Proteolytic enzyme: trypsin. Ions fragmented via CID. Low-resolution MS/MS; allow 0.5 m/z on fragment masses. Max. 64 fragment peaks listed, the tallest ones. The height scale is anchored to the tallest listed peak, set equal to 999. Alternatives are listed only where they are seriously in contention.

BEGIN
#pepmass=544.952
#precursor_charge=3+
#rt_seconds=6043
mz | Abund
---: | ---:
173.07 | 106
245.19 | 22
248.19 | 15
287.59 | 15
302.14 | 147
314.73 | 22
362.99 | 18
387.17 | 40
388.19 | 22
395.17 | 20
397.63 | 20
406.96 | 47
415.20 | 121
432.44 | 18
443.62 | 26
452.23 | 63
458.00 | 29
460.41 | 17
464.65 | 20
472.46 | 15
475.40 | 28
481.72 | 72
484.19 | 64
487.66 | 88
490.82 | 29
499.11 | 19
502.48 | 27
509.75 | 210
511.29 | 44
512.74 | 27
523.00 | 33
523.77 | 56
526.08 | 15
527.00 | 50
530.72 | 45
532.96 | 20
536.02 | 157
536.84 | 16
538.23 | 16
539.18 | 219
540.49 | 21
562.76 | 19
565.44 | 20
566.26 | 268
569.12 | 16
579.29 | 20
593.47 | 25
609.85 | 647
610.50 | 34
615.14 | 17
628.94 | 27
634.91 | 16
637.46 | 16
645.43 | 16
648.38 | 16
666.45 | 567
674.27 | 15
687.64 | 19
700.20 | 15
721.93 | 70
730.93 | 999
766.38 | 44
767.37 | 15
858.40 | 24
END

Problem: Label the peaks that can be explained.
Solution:
173.07,b2
302.14,b3
314.73,y3^2+
415.20,b4
484.19,b5-H2O
487.66,y10^3+
509.75,y6^2+
539.18,p-H2O^3+
566.26,y7^2+
609.85,y8^2+
666.45,y9^2+
730.93,y10^2+
766.38,y11^2+
858.40,b8

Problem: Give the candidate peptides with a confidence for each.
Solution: TAELSLDQFHDK[TMT6plex]
Confidence: confident

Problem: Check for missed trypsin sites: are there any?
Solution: None were missed.

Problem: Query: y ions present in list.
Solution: y3, y6, y7, y8, y9, y10 and y11.

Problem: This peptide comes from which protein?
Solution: Calnexin (Canx, P35564), residues 172 to 183.